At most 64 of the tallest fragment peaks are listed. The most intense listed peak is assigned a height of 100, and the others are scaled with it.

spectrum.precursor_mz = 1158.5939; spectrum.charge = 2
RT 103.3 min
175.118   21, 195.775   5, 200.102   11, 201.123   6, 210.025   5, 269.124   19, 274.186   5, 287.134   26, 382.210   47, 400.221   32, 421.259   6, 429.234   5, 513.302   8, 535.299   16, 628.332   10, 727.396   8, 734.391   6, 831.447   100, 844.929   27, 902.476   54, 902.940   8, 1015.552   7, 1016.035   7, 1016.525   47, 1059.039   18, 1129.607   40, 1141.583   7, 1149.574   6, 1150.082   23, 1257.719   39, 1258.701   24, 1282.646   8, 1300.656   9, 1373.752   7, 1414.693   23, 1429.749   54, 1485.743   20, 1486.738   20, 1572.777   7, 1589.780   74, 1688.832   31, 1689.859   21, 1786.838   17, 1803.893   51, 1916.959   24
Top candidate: AQSLIDVC[+57.0215]GDKLNAPAQNFVR
Match confidence: very strong
Close rivals: -
Mods: carbamidomethylation on C8
Chemical formula: C99H162N30O32S
Theoretical neutral mass: 2315.1692 Da
Explained intensity: 91%
Source protein: ATP synthase subunit delta (atpH, Q9HT17)
Protein positions: 59-79
Precursor neutral mass: 2315.173 Da
Stretches of unproven order: A1-Q2, G9-D10, A16-Q17
Assignments: 175.118 -> y_1 | 274.186 -> y_2 | 421.259 -> y_3 | 535.299 -> y_4 | 734.391 -> y_6 | 831.447 -> y_7 | 902.476 -> y_8 | 1016.525 -> y_9 | 1129.607 -> y_10 | 1257.719 -> y_11 | 1429.749 -> y_13 | 1589.780 -> y_14 | 1688.832 -> y_15 | 844.929 -> y_15++ | 1803.893 -> y_16 | 1916.959 -> y_17 | 1059.039 -> y_19++ | 200.102 -> b_2 | 287.134 -> b_3 | 400.221 -> b_4 | 513.302 -> b_5 | 628.332 -> b_6 | 727.396 -> b_7 | 1300.656 -> b_12 | 1414.693 -> b_13 | 1485.743 -> b_14 | 1572.777 -> y_14-NH3 | 1786.838 -> y_16-NH3 | 269.124 -> b_3-H2O | 382.210 -> b_4-H2O | 1282.646 -> b_12-H2O | 1149.574 -> precursor-H2O++ | 1150.082 -> precursor-NH3++ | 201.123 -> SL internal | 429.234 -> SLID internal | 1486.738 -> b_14 isotope

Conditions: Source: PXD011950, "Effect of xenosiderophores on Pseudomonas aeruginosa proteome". The sample originates from Pseudomonas aeruginosa PAO1. Conditions of this sample: strain: PAO1; material: cell lysate; medium: iron-starvation medium. The digest was prepared with trypsin. Acquisition instrument: Q Exactive.